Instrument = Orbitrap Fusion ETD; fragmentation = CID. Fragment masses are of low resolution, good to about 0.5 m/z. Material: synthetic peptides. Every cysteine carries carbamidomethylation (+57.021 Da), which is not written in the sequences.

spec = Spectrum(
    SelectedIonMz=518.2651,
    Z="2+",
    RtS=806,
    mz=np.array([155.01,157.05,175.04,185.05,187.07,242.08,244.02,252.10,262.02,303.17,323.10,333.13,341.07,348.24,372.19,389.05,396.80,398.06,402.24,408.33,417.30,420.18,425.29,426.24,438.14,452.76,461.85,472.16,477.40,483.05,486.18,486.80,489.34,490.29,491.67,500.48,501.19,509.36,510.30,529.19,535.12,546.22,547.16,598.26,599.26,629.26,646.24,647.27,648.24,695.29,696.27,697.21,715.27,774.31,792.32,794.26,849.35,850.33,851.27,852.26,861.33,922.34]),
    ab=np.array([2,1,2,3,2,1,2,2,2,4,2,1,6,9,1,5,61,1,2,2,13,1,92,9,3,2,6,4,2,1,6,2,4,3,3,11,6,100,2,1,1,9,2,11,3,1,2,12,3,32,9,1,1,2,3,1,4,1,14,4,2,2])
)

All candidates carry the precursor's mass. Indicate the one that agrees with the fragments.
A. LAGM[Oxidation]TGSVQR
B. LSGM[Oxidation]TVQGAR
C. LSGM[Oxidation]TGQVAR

A fits best. How many b and y ions match? 17 for A, 5 for B and 4 for C.

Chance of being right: 99%
Labelled peaks:
303.17 y2
402.24 y3
489.34 y4
546.22 y5
647.27 y6
851.27 y8
922.34 y9
461.85 y9(2+)
185.05 b2
389.05 b4
417.30 y8-H2O(2+)
509.36 parent-H2O(2+)
648.24 y6 13C
852.26 y8 13C